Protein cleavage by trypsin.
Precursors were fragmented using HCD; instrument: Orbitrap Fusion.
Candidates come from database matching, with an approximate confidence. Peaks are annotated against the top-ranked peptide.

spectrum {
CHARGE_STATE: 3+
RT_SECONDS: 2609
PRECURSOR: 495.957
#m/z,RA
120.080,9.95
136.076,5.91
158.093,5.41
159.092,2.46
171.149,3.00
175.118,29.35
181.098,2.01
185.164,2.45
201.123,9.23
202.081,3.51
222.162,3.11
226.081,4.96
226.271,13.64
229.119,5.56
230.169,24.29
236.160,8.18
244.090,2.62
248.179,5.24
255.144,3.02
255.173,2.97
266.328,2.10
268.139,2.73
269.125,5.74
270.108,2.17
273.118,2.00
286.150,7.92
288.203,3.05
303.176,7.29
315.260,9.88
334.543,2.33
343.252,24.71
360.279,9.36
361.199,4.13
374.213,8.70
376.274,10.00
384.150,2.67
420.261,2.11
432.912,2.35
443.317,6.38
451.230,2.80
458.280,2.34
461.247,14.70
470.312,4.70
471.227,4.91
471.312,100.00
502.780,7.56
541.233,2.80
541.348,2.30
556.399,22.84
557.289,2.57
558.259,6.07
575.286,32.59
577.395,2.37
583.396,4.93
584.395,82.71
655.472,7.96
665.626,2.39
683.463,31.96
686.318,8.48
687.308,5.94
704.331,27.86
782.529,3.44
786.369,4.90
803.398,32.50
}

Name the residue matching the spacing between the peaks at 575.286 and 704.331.
A difference of 129.045 is observed; it matches glutamate (E), residue mass 129.043.

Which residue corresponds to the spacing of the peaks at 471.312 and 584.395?
Difference 113.083, in line with leucine or isoleucine (L/I) (residue mass 113.084).

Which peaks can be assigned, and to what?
[(471.312, "b2"), (584.395, "b3"), (575.286, "y5"), (803.398, "y7"), (683.463, "b4"), (175.118, "y1"), (704.331, "y6"), (343.252, "b1"), (230.169, "intact tag"), (556.399, "a3"), (461.247, "y4"), (315.260, "a1"), (201.123, "int VE-CO"), (374.213, "y3"), (686.318, "y6-H2O"), (655.472, "a4"), (286.150, "y2-NH3"), (303.176, "y2"), (443.317, "a2"), (558.259, "y5-NH3"), (687.308, "y6-NH3"), (229.119, "int VE"), (158.093, "y1-NH3"), (226.081, "int EN-H2O"), (786.369, "y7-NH3"), (202.081, "int NS"), (782.529, "b5"), (244.090, "int EN"), (273.118, "int NSA")]

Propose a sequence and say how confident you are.
1) (+229.16)-LQLVVENSAQR, firm